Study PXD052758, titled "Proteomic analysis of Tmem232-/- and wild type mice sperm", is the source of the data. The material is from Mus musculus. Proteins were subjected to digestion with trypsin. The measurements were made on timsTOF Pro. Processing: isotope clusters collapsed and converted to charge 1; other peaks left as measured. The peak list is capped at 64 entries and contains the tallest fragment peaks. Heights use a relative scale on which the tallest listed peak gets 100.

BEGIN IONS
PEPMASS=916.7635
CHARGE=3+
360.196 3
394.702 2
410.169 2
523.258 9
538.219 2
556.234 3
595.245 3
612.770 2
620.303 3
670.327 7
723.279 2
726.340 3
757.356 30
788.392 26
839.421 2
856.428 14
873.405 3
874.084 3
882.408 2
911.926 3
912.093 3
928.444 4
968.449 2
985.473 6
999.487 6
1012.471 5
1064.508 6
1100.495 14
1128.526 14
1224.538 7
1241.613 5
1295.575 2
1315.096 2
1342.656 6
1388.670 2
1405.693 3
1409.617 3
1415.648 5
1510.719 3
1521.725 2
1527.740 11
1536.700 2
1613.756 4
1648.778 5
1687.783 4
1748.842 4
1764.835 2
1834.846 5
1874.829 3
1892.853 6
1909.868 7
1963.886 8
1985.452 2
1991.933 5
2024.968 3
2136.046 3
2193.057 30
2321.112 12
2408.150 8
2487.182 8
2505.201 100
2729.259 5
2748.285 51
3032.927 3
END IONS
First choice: ENPSQGLISHVGN[Deamidated]GGSIDEVSFYANR - tentative, 55%; none of these - tentative, 45%
Measured neutral mass: 2747.269 Da
Assignments:
ion	m/z
y(3)	360.20
b(4)-H2O	410.17
y(4)	523.26
b(5)-H2O	538.22
b(5)	556.23
b(6)-H2O	595.25
y(5)	670.33
b(7)	726.34
y(6)	757.36
b(8)	839.42
y(7)	856.43
b(18)-H2O 2+	873.41
b(18) 2+	882.41
y(17) 2+	911.93
y(8)-NH3	968.45
y(8)	985.47
y(9)	1100.50
b(17)	1648.78
b(19)-H2O	1874.83
b(19)	1892.85
y(18)	1909.87
b(20)	1991.93
y(20)	2136.05
y(21)	2193.06
y(22)	2321.11
y(23)	2408.15
y(24)-H2O	2487.18
y(24)	2505.20
precursor	2748.29